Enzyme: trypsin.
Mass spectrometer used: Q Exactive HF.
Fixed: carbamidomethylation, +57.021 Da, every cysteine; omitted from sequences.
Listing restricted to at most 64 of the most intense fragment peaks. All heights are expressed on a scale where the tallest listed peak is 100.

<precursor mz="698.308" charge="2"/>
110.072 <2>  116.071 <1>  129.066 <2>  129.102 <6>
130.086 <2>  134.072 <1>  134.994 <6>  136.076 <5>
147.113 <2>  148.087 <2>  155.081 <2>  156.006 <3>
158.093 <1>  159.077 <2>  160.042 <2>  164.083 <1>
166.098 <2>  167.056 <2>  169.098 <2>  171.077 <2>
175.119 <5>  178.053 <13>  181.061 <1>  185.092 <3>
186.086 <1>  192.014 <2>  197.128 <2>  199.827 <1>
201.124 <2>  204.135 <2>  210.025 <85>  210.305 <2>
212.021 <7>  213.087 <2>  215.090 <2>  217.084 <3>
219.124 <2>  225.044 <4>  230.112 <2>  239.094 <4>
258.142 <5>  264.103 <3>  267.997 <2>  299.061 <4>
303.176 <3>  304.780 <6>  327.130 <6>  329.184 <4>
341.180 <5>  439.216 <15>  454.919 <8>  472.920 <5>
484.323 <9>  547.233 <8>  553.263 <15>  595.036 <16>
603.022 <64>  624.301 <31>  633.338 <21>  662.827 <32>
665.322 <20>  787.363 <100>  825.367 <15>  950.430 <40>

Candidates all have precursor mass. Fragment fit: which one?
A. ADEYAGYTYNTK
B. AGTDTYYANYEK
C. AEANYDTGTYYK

The answer is B, AGTDTYYANYEK. Matched b and y ions: 1 for A, 8 for B and 1 for C.

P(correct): 99%
Annotation: 787.363 = y6+, 950.430 = y7+, 624.301 = y5+, 439.216 = y3+, 553.263 = y4+, 129.102 = y1-H2O+, 327.130 = b4-H2O+, 136.076 = immonium Y, 258.142 = y2-H2O+, 147.113 = y1+, 230.112 = b3+, 129.066 = b2+, 130.086 = y1-NH3+